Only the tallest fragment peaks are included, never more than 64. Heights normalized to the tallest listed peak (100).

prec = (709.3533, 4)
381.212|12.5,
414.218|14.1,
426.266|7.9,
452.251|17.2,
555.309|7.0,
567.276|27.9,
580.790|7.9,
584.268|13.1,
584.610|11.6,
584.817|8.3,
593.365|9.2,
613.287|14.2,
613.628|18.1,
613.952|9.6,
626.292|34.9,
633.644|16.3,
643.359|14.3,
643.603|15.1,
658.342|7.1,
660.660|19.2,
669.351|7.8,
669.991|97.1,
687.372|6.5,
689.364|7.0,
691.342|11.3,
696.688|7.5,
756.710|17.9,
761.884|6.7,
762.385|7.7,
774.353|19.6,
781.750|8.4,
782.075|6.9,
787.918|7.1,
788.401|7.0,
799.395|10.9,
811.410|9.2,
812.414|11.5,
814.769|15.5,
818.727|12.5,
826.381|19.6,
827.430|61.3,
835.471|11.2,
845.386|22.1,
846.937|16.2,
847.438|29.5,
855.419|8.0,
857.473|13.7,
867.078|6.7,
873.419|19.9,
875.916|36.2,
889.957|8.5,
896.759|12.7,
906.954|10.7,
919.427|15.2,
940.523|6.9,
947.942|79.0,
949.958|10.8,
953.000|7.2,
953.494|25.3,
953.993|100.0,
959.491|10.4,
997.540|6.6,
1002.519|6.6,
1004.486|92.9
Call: RDYSESTAIDIDREVSGIIFDAYAK (fairly confident, 90%)
Share of listed intensity explained: 57%; Cleavages seen: 10 of 24; Stretches of unproven order: R1-I11, D12-E14, I19-F20, Y23-A24
Matched peaks: y3 (381.21); y7++ (414.22); y4 (452.25); y5 (567.28); b16+++ (613.29); b11++ (626.29); b18+++ (669.99); b20+++ (756.71); b22+++ (818.73); b14++ (826.38); y7 (827.43); b15++ (875.92); b24+++ (896.76); b16++ (919.43); y8 (940.52); b17++ (947.94); y17-H2O++ (953.99); y9 (997.54); b18++ (1004.49)

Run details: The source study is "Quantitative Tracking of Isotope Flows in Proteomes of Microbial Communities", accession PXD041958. Recorded for this sample: organism: acid mine drainage microbial community; material: biofilm; time: time point 0; setting: laboratory bioreactor, 40 °C, aerobic. Digested with trypsin. Setup: LTQ Orbitrap Velos, CID.